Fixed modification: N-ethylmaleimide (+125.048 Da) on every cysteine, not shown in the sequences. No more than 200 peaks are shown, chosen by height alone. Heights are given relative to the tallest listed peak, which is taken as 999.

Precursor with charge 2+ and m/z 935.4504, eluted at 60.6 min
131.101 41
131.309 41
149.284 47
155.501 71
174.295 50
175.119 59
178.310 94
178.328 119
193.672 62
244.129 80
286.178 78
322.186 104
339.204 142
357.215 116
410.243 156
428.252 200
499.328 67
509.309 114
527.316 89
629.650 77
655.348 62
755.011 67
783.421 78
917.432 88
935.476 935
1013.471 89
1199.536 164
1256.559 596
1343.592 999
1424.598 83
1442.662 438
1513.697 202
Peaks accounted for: {"175.119": "y(1)", "244.129": "b(3)", "286.178": "int. ATL", "322.186": "y(2)", "339.204": "b(4)-H2O", "357.215": "b(4)", "410.243": "b(5)-H2O", "428.252": "b(5)", "499.328": "a(6)", "509.309": "b(6)-H2O", "527.316": "b(6)", "783.421": "y(6)", "1013.471": "y(8)", "1199.536": "y(10)", "1256.559": "y(11)", "1343.592": "y(12)", "1442.662": "y(13)", "1513.697": "y(14)"}
Leading candidate: AATLAVSGGEDDQAYVFR
Estimated confidence: 0.99
Molecular formula: C81H124N22O29; Precursor error: -2.2 ppm; Matched intensity: 67%; Bonds covered: 10 of 17; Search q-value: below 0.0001

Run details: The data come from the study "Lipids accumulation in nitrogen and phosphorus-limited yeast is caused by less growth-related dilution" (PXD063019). The study's record names Yarrowia lipolytica and Rhodotorula toruloides. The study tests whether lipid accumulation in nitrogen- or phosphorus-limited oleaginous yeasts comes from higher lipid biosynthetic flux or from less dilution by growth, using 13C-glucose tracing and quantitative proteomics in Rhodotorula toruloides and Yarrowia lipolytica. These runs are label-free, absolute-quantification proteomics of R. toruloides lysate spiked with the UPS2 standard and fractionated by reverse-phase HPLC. Sample conditions: strain: IFO0880; material: cells; method: label-free data-dependent acquisition, Orbitrap Fusion Lumos. The proteins had been digested by trypsin. Fragmentation mode: HCD.